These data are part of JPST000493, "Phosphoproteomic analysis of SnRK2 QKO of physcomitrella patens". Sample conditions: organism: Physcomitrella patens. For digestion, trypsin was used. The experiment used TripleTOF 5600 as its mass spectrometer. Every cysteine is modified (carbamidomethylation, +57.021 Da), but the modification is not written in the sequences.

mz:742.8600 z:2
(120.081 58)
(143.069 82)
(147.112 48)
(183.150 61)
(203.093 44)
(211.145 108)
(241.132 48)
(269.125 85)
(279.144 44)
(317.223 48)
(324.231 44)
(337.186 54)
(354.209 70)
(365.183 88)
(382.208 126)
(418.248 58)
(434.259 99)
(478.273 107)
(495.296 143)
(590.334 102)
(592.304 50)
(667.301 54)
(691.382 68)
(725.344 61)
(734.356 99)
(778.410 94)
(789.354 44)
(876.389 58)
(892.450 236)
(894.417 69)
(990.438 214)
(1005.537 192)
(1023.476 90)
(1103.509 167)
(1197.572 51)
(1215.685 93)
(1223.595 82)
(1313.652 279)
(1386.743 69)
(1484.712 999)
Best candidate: GNPLLNSTGS[Phospho]FAVK (confidence 90%); GNPLLNST[Phospho]GSFAVK (confidence 10%)
The site of the modification is ambiguous.
PTMs: phosphorylation on S10; Chemical formula: C62H102N17O23P; Calculated mass: 1483.7072 Da; Precursor mass error: -1.2 ppm; Share of listed intensity explained: 80%; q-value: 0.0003; Neutral mass: 1483.705 Da; Order not shown by the fragments: G1-N2, T8-F11, A12-V13
Ion assignments (best match):
* 147.112 = y1
* 317.223 = y3
* 789.354 = y7
* 876.389 = y8
* 990.438 = y9
* 1103.509 = y10
* 1313.652 = y12
* 269.125 = b3
* 382.208 = b4
* 495.296 = b5
* 590.334 = y6-H3PO4
* 691.382 = y7-H3PO4
* 778.410 = y8-H3PO4
* 892.450 = y9-H3PO4
* 1005.537 = y10-H3PO4
* 1215.685 = y12-H3PO4
* 365.183 = b4-NH3
* 478.273 = b5-NH3
* 592.304 = b6-NH3
* 241.132 = a3
* 734.356 = precursor-NH3²⁺
* 1484.712 = precursor
* 183.150 = internal PL-CO
* 211.145 = internal PL
* 324.231 = internal PLL
* 120.081 = Imm-F